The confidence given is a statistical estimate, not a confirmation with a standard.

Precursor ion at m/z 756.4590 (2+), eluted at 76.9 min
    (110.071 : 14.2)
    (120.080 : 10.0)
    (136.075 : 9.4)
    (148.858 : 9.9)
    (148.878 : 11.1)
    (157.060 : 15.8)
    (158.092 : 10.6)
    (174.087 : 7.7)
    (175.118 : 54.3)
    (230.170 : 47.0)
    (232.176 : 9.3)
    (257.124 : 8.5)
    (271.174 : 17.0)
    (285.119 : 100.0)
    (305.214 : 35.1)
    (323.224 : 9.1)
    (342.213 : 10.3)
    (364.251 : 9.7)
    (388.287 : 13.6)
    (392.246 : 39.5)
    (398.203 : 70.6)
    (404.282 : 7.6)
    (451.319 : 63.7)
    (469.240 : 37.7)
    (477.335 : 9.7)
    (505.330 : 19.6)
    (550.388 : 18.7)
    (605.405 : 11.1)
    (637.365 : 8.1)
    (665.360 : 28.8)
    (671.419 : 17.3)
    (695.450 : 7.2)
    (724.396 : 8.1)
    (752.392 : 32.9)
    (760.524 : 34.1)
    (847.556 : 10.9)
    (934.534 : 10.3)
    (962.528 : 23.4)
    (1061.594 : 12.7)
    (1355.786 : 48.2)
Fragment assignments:
m/z 451.32: y1
m/z 550.39: y2
m/z 760.52: y4
m/z 847.56: y5
m/z 392.25: b1
m/z 505.33: b2
m/z 665.36: b3
m/z 752.39: b4
m/z 962.53: b6
m/z 1061.59: b7
m/z 364.25: a1
m/z 477.34: a2
m/z 637.37: a3
m/z 724.40: a4
m/z 934.53: a6
m/z 305.21: intact tag
Assignment: (tmtpro)-SIC(cam)SPLVK(tmtpro) (near certain)
Modified residues: a TMTpro tag on the N-terminus, carbamidomethylation on C3 and a TMTpro tag on K8
Formula: C55[13C]14H120N12[15N]4O18S
Mass error: -0.3 ppm
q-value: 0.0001
Protein's organism: Mus musculus

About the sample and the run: Sample species: Mus musculus. Proteolysis was carried out with trypsin. Run on Orbitrap Fusion Lumos.